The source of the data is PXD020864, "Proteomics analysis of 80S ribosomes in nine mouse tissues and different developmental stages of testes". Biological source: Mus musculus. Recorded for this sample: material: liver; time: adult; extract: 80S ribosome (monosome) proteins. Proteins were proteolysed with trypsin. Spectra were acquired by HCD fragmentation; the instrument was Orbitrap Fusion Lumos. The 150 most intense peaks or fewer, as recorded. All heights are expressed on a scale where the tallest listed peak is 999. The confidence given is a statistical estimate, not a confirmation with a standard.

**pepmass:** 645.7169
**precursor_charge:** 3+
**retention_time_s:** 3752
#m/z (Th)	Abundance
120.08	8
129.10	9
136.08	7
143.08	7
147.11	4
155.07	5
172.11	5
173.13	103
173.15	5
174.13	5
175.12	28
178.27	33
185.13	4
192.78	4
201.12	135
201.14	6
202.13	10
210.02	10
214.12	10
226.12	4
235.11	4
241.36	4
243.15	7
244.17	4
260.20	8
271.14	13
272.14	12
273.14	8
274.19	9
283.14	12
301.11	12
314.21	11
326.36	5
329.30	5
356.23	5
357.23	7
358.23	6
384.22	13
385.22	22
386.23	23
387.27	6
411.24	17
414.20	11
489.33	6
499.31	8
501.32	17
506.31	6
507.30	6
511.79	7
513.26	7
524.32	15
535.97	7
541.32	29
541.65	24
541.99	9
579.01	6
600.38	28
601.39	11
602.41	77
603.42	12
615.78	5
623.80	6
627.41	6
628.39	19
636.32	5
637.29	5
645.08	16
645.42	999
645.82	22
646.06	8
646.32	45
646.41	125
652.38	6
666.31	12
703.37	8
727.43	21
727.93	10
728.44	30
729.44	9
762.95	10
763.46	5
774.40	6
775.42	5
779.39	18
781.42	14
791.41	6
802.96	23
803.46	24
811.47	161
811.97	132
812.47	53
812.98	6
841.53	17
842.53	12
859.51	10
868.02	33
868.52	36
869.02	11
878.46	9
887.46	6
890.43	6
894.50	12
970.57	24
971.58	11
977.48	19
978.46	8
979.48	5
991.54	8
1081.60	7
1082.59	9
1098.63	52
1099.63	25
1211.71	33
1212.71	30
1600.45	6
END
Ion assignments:
* 173.13 = a2
* 174.13 = a2 iso1
* 175.12 = y1
* 201.12 = b2
* 202.13 = b2 iso1
* 214.12 = int(VN)
* 243.15 = int(NK)
* 274.19 = y2
* 283.14 = int(PAN)
* 314.21 = b3
* 356.23 = int(NKL)
* 387.27 = y3
* 411.24 = int(PANK)
* 501.32 = y4
* 524.32 = int(PANKL)
* 541.32 = y14+++
* 541.65 = y14+++ iso1
* 541.99 = y14+++ iso2
* 579.01 = y15+++
* 600.38 = y5
* 601.39 = y5 iso1
* 652.38 = int(PANKLQ)
* 727.43 = y12++
* 727.93 = y12++ iso1
* 728.44 = y6
* 729.44 = y6 iso1
* 762.95 = y13++
* 802.96 = y14-NH3++
* 803.46 = y14-NH3++ iso1
* 811.47 = y14++
* 811.97 = y14++ iso1
* 812.47 = y14++ iso2
* 812.98 = y14++ iso3
* 841.53 = y7
* 842.53 = y7 iso1
* 859.51 = y15-NH3++
* 868.02 = y15++
* 868.52 = y15++ iso1
* 869.02 = y15++ iso2
* 970.57 = y8
* 971.58 = y8 iso1
* 1081.60 = y9-NH3
* 1098.63 = y9
* 1099.63 = y9 iso1
* 1211.71 = y10
* 1212.71 = y10 iso1
Interpretation: TVIPANKLQELQVNLVR
Match probability: 99%
Next best: none in contention
Elemental formula: C86H151N25O25
Explained intensity: 41%
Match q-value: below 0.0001
Source protein: Histidine ammonia-lyase (Hal, P35492)
Position in protein: 176-192
Organism: Mus musculus